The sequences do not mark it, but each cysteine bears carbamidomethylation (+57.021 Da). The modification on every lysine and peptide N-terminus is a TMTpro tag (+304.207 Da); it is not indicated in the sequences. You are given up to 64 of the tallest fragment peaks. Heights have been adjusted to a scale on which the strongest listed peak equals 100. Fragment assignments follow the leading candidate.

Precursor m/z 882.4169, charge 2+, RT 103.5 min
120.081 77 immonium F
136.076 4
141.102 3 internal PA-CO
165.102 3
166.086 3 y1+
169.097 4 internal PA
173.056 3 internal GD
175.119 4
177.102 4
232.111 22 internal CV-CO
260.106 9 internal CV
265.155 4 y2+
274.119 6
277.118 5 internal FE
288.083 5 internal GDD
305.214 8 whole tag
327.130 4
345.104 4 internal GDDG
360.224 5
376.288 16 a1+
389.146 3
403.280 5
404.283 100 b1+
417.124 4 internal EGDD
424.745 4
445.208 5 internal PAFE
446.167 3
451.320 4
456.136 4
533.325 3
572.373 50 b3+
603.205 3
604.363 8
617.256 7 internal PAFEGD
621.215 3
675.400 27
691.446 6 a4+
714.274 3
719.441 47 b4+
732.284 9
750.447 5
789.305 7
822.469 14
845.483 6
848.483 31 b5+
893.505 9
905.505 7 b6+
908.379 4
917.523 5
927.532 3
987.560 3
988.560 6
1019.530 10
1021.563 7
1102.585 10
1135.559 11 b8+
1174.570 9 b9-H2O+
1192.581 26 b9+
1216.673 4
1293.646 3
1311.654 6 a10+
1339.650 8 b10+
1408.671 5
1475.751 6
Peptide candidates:
1. VPAFEGDDGFCVF (confidence 99%)
Error: -0.3 ppm
Cleavages seen: 10 of 12
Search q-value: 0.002
Measured neutral mass: 1762.819 Da

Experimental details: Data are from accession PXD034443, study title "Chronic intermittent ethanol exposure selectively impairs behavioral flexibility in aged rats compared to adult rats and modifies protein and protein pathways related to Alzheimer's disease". Taxonomy: Rattus norvegicus. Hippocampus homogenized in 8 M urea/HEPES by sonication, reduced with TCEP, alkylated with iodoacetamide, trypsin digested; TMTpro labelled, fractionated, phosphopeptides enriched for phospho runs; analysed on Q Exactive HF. Enzyme used for proteolysis: trypsin. Spectrometer: Q Exactive HF.